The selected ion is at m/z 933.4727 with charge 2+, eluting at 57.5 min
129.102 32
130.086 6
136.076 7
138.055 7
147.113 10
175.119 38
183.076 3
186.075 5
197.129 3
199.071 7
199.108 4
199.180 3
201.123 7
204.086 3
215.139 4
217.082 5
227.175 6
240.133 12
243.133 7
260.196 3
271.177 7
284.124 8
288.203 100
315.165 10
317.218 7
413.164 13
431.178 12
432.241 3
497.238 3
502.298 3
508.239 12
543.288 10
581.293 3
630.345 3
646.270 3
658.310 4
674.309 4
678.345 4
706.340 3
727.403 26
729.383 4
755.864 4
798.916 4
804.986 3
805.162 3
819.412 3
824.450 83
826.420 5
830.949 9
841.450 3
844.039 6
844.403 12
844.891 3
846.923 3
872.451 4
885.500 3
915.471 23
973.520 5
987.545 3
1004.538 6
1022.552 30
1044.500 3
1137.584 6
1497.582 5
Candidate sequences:
* EAEKGTLDPTPPPTDGIK	high, 90%
PTMs: none
Precursor mass error: -5.9 ppm
Explained intensity: 41%
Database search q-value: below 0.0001
Protein: 26S proteasome regulatory subunit 8 (A0A3Q0KKA3)
Location: 28-45
Neutral mass: 1864.931 Da
Marked peaks: 147.113 is y1 | 260.196 is y2 | 317.218 is y3 | 432.241 is y4 | 630.345 is y6 | 727.403 is y7 | 824.450 is y8 | 1022.552 is y10 | 1137.584 is y11 | 729.383 is b7 | 844.403 is b8 | 129.102 is y1-H2O | 130.086 is y1-NH3 | 1004.538 is y10-H2O | 183.076 is b2-H2O | 497.238 is b5-H2O | 315.165 is EKG internal | 508.239 is PPPTD internal | 581.293 is PPTDGI internal

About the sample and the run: Source organism: Schistosoma mansoni. Sample details: material: male head; time: adult, 45 days after mouse infection; sex: male. The protease used was trypsin.